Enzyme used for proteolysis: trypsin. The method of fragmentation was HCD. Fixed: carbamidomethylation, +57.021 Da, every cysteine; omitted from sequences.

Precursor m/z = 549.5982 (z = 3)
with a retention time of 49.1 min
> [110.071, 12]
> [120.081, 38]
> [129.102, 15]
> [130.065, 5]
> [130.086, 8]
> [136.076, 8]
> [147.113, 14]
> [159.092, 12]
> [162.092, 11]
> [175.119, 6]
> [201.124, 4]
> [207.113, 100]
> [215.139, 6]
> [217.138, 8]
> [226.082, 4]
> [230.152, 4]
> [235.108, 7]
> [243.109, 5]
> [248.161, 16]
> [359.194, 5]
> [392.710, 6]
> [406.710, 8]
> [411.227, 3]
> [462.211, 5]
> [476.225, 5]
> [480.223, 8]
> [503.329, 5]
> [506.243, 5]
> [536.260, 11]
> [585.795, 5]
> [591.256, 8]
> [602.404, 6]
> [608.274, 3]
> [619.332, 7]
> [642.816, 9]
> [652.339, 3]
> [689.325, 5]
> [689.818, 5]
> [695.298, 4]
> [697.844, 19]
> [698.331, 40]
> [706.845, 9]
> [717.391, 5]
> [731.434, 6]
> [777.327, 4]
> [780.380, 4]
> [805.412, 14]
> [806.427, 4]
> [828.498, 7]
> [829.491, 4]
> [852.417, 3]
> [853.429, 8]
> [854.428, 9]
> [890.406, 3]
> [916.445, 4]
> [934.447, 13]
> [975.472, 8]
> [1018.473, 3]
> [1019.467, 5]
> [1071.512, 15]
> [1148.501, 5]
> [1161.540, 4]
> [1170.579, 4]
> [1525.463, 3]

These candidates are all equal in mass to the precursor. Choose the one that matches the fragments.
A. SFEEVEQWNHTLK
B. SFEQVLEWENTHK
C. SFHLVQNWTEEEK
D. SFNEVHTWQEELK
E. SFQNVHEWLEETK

SFQNVHEWLEETK, choice E.

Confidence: near certain, 99%
Labelled peaks: a2 at 207.11; y11-NH3 2+ at 698.33; Imm-F at 120.08; y11-H2O 2+ at 697.84; y2 at 248.16; y1-H2O at 129.10; y8 at 1071.51; y6 at 805.41; y1 at 147.11; y7 at 934.45; Imm-W at 159.09; Imm-H at 110.07; y8 2+ at 536.26; y10 2+ at 642.82; y11 2+ at 706.85; internal NVHE at 480.22; y1-NH3 at 130.09; b2 at 235.11; y5 at 619.33; internal QN at 243.11; y4 at 506.24; y3-H2O at 359.19; y9 2+ at 585.80; y12 2+ at 780.38; y9 at 1170.58; y7-H2O at 916.45; y2-H2O at 230.15